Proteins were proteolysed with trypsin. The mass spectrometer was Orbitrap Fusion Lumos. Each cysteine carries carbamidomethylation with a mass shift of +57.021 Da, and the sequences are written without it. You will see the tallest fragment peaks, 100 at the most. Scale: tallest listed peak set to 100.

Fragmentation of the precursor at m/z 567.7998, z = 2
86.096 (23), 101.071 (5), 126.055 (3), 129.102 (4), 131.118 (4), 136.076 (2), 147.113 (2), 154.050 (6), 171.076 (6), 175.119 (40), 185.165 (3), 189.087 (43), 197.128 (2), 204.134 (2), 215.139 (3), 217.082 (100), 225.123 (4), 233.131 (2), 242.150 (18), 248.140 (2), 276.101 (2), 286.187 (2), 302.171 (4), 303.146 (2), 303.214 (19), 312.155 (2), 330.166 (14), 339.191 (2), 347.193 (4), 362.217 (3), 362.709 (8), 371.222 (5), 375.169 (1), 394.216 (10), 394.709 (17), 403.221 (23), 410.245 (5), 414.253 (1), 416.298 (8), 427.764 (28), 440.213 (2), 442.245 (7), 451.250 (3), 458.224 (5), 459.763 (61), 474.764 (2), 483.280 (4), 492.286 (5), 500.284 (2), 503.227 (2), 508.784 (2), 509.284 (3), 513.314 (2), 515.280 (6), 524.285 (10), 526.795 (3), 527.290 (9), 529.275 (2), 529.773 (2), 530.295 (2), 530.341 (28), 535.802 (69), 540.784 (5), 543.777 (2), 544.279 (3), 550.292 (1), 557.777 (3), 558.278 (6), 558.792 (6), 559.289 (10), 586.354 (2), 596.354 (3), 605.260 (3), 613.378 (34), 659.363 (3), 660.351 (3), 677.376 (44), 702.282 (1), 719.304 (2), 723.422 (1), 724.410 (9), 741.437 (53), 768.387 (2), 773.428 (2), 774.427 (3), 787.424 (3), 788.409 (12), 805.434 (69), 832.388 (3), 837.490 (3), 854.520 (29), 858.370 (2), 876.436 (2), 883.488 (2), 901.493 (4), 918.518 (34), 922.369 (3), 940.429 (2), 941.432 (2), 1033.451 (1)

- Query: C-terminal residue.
  The residue is arginine (R).

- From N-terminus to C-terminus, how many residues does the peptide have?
  9 amino acid residues.

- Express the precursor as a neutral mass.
  A neutral mass of 1133.585 Da follows from (m/z − 1.00728) × 2.

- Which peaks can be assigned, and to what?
  217.08 → b2
805.43 → y6
535.80 → p-CH4SO²⁺
459.76 → y7²⁺
741.44 → y6-CH4SO
677.38 → y5
189.09 → a2
175.12 → y1
918.52 → y7
613.38 → y5-CH4SO
854.52 → y7-CH4SO
530.34 → y4
427.76 → y7-CH4SO²⁺
86.10 → Imm-L/I
403.22 → y6²⁺
303.21 → y2
242.15 → IQ internal
394.71 → y6-NH3²⁺
330.17 → b3
788.41 → y6-NH3
524.29 → y8²⁺
559.29 → p-NH3²⁺
416.30 → y3
515.28 → y8-H2O²⁺
558.79 → p-H2O²⁺
371.22 → y6-CH4SO²⁺
101.07 → Imm-Q
458.22 → b4
492.29 → y8-CH4SO²⁺
302.17 → a3
901.49 → y7-NH3
832.39 → b7
451.25 → y7-NH3²⁺
605.26 → b5
660.35 → y5-NH3
768.39 → b7-CH4SO
719.30 → b6
312.16 → b3-H2O
513.31 → y4-NH3
503.23 → IQM[Oxidation]N internal
440.21 → b4-H2O
339.19 → y5²⁺
286.19 → y2-NH3
276.10 → QM[Oxidation] internal
702.28 → b6-NH3
375.17 → M[Oxidation]NI internal

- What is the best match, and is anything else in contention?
  SEIQM[Oxidation]NIKR
Assignment confidence: very high
Lower-ranked matches: n/a